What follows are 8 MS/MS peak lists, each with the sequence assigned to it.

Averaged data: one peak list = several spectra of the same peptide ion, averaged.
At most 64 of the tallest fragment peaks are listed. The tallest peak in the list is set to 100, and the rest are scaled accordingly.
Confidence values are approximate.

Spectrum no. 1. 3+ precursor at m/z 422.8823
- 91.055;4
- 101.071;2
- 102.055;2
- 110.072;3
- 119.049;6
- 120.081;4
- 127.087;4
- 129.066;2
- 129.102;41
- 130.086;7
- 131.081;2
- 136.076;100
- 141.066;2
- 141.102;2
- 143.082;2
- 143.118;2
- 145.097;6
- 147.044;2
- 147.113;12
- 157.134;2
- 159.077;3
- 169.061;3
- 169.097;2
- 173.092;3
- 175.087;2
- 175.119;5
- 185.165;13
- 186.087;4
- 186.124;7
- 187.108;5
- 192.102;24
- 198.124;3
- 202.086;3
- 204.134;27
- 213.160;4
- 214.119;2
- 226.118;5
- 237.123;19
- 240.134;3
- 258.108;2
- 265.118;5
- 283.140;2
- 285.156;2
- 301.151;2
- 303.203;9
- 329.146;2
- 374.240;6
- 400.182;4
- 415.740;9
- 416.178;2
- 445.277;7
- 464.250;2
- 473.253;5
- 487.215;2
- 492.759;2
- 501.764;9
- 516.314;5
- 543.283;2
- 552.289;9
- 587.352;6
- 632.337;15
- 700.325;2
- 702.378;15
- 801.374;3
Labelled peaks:
147.113	y1 +K
204.134	y2 +G
303.203	y3 +V
374.240	y4 +A
445.277	y5 +A
516.314	y6 +A
587.352	y7 +A
702.378	y8 +D
415.740	y9^2+ +K
473.253	y10^2+ +N(deam)
501.764	y11^2+ +G
552.289	y12^2+ +T
265.118	b2 +YT
129.102	y1-H2O
130.086	y1-NH3
186.124	y2-H2O
187.108	y2-NH3
464.250	y10-H2O^2+
492.759	y11-H2O^2+
543.283	y12-H2O^2+
237.123	a2
131.081	int. TG-CO
141.066	int. TG-H2O
143.082	int. AA
159.077	int. TG
214.119	int. AAA
258.108	int. DAA
285.156	int. AAAA
301.151	int. GN(deam)K
329.146	int. DAAA
416.178	int. GN(deam)KD
136.076	imm. Y
Shortlist: {"YTGN(deam)KDAAAAVGK": "99%"}
Protein: Large ribosomal subunit protein uL18 (rplR, P0C018)
Taxon: Escherichia coli

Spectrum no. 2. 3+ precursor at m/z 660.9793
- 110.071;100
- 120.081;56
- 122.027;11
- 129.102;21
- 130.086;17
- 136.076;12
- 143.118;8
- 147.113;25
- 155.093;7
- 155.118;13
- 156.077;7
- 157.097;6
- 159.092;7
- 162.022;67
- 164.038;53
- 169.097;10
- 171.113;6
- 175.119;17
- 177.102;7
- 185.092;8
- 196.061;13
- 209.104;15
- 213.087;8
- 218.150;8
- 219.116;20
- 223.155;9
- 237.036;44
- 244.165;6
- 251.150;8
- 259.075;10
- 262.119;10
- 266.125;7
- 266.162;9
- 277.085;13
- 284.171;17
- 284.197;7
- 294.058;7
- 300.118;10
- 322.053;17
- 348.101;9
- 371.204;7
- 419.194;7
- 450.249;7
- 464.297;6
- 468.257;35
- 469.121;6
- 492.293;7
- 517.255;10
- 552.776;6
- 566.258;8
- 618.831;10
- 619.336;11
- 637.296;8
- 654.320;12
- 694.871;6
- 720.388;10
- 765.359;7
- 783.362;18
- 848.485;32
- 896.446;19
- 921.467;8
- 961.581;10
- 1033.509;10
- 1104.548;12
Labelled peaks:
147.113	y1 +K
284.171	y2 +H
371.204	y3 +S
468.257	y4 +P
654.320	y6 +GE
783.362	y7 +E
896.446	y8 +I
1033.509	y9 +H
517.255	y9^2+
1104.548	y10 +A
552.776	y10^2+
129.102	y1-H2O
130.086	y1-NH3
266.162	y2-H2O
177.102	y3-H2O^2+
450.249	y4-H2O
637.296	y6-NH3
765.359	y7-H2O
262.119	int. GFG
284.197	int. GLI
110.071	imm. H
120.081	imm. F
Shortlist: {"DNC(cam)GFGLIAHIEGEPSHK": "99%"}
Protein: Glutamate synthase [NADPH] large chain (gltB, P09831)
Taxon: Escherichia coli

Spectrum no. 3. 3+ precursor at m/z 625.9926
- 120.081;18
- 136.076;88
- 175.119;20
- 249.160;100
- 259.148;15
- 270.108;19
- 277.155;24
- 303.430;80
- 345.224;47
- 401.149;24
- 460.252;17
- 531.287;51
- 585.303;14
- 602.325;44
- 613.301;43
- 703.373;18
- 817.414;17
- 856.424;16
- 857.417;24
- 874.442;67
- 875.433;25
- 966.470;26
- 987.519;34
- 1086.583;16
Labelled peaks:
175.119	y1 +R
345.224	y3 +GI
460.252	y4 +D
531.287	y5 +A
602.325	y6 +A
703.373	y7 +T
817.414	y8 +N
874.442	y9 +G
987.519	y10 +L
1086.583	y11 +V
277.155	b2 +YL
585.303	y6-NH3
856.424	y9-H2O
857.417	y9-NH3
259.148	b2-H2O
249.160	a2
270.108	int. PDG
401.149	int. PDGM
613.301	int. PDGMLV
136.076	imm. Y
875.433	y9 isotope
Shortlist: {"YLPDGMLVLGNTAADGIR": "99%"}

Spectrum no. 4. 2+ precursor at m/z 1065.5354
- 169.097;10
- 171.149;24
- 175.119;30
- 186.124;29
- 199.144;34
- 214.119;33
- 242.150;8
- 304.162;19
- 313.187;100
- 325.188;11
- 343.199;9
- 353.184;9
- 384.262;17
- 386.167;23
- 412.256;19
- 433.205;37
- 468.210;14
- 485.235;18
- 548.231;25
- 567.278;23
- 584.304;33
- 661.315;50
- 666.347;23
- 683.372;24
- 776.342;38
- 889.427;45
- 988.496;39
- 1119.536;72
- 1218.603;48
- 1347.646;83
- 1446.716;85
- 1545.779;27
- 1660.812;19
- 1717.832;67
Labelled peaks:
175.119	y1 +R
304.162	y2 +E
433.205	y3 +E
548.231	y4 +D
661.315	y5 +I
776.342	y6 +D
889.427	y7 +L
988.496	y8 +V
1119.536	y9 +M
1218.603	y10 +V
1347.646	y11 +E
1446.716	y12 +V
1545.779	y13 +V
1660.812	y14 +D
1717.832	y15 +G
199.144	b2 +VV
567.278	b6-H2O
666.347	b7-H2O
171.149	a2
Shortlist: {"VVN(deam)VGDVVEVMVLDIDEER": "99%"}
Protein: Small ribosomal subunit protein bS1 (rpsA, P0AG67)
Taxon: Escherichia coli

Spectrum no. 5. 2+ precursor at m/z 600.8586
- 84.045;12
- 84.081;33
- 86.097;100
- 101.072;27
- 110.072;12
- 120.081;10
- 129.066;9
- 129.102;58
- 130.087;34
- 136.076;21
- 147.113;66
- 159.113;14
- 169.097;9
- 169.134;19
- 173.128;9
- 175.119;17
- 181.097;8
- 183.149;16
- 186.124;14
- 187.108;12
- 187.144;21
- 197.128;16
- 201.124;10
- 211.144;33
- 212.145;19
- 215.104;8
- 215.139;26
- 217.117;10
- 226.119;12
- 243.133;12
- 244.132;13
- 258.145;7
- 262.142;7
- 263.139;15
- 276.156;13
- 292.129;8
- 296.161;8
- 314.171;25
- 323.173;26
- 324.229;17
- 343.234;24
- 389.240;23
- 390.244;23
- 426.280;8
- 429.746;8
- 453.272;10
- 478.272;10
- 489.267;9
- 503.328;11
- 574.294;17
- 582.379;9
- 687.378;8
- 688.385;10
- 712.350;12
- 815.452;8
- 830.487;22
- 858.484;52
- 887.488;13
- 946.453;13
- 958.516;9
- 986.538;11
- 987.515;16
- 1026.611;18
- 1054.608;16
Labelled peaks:
147.113	y1 +K
343.234	y3 +PV
292.129	b2 +YQ
858.484	b7
429.746	b7^2+
478.272	b8^2+ +P
1054.608	b9 +V
129.102	y1-H2O
130.087	y1-NH3
390.244	y7-NH3^2+
830.487	a7
1026.611	a9
84.045	imm. Q-NH3
84.081	imm. K-NH3
86.097	imm. L/I
101.072	imm. Q
136.076	imm. Y
Shortlist: {"YQLRPSLPVK": "85%", "VFLGRDGLPVK": "5%"}

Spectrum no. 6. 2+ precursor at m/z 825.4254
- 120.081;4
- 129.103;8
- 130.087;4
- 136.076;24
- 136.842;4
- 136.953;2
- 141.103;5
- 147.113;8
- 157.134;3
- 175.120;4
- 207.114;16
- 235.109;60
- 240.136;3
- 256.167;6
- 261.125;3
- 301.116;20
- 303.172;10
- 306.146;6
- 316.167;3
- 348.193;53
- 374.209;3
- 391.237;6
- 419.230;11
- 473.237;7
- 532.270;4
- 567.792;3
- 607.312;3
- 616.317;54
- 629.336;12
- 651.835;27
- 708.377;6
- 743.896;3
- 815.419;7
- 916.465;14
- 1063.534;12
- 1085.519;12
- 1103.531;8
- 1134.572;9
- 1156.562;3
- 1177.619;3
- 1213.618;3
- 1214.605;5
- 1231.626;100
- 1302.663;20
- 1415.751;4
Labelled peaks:
147.113	y1 +K
473.237	y4 +PND
629.336	y5 +R
815.419	y6 +W
916.465	y7 +T
1063.534	y8 +F
532.270	y8^2+
1134.572	y9 +A
567.792	y9^2+
1231.626	y10 +P
616.317	y10^2+
1302.663	y11 +A
651.835	y11^2+
1415.751	y12 +I
708.377	y12^2+
743.896	y13^2+ +A
235.109	b2 +YA
348.193	b3 +I
419.230	b4 +A
1177.619	b10
129.103	y1-H2O
130.087	y1-NH3
1213.618	y10-H2O
1214.605	y10-NH3
607.312	y10-H2O^2+
207.114	a2
391.237	a4
240.136	int. APA
256.167	int. AIA
316.167	int. PAF
120.081	imm. F
136.076	imm. Y
Shortlist: {"YAIAPAFTWRPNDK": "99%"}

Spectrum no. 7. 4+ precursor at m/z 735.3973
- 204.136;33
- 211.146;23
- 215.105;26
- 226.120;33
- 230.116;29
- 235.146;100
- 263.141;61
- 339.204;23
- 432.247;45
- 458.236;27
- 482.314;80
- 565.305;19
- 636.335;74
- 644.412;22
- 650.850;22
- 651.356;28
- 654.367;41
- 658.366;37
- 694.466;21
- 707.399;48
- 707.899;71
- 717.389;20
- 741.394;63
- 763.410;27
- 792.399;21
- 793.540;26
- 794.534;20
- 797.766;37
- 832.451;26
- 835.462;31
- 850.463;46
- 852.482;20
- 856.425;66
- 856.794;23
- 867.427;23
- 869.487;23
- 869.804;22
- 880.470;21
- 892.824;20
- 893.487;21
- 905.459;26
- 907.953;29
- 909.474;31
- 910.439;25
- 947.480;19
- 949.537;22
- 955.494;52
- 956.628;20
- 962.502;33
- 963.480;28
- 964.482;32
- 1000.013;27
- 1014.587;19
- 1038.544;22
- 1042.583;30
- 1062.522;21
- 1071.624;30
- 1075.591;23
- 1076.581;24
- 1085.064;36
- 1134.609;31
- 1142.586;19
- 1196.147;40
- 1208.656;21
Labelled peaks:
458.236	y4
654.367	y6 +PV
741.394	y7 +S
856.425	y8 +D
955.494	y9 +V
1042.583	y19^2+
1196.147	y22^2+ +GSY
797.766	y22^3+
835.462	y23^3+ +I
892.824	y25^3+ +AT
263.141	b2 +VY
1134.609	b21-NH3^2+
235.146	a2
Shortlist: {"VYATIGSYGIYRPLSITKVDSPVPGER": "90%"}

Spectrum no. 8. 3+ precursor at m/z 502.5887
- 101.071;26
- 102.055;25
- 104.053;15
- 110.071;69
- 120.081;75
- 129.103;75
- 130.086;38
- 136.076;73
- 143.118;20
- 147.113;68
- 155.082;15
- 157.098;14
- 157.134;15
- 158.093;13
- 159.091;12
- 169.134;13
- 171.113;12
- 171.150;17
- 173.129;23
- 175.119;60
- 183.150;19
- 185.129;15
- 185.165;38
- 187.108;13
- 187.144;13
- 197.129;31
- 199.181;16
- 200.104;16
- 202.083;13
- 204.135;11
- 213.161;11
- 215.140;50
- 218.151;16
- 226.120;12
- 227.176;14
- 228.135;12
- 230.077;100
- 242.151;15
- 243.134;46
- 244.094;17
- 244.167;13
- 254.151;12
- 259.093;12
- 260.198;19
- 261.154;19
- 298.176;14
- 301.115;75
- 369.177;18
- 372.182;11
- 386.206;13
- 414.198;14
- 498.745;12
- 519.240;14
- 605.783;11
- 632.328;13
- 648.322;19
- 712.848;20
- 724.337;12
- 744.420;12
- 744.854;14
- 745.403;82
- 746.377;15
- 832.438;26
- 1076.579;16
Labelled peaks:
147.113	y1 +K
261.154	y2 +N
519.240	y4 +EE
632.328	y5 +L
745.403	y6 +L
832.438	y7 +S
230.077	b2 +DN
301.115	b3 +A
414.198	b4 +L
129.103	y1-H2O
130.086	y1-NH3
372.182	y3-H2O
202.083	a2
386.206	a4
102.055	imm. E
104.053	imm. M
Shortlist: {"DNALM(ox)LSLLEENK": "99%"}
Protein: Alpha-2-macroglobulin (yfhM, P76578)
Taxon: Escherichia coli

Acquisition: The sample comes from Escherichia coli. Peptide fragmentation: HCD.